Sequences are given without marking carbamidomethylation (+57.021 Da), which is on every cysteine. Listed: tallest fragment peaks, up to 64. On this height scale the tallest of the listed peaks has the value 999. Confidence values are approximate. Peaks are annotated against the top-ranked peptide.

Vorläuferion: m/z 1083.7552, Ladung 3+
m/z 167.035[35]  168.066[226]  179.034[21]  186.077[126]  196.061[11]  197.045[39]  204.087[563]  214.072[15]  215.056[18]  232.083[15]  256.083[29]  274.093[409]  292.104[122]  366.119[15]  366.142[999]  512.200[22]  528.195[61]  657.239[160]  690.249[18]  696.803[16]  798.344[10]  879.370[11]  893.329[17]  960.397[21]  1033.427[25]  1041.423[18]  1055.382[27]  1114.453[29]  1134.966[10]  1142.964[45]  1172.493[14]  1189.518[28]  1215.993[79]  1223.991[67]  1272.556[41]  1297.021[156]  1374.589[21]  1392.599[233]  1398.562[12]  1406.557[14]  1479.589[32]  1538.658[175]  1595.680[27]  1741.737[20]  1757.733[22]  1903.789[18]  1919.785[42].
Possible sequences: unassigned

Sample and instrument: Species of origin: Homo sapiens. Sample details: material: blood plasma IgG; clinical group: healthy control. The enzyme used for digestion was trypsin. Run on Orbitrap Fusion Lumos, fragmented with HCD.